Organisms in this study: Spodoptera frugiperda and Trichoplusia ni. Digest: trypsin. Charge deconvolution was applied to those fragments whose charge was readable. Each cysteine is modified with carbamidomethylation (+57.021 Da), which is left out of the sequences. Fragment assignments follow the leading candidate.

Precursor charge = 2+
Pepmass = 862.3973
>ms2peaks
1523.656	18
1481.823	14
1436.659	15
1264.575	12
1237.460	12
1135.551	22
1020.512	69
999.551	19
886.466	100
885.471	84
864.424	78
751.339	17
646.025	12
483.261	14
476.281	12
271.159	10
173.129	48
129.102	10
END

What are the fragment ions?
y4 476.281, y6 +CD 751.339, y7 +L 864.424, y9 +GV 1020.512, y10 +D 1135.551, y11 +E 1264.575, y14 +SGD 1523.656, a2 173.129

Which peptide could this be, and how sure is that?
SLSGDEDGVLCDTISR
ID confidence: secure, 99%
Runners-up: none found

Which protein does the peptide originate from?
Repressor of RNA polymerase III transcription MAF1 (LOC118273337, A0A2H1WWX4, Spodoptera frugiperda), residues 69 to 84 (shared; other genes: 1).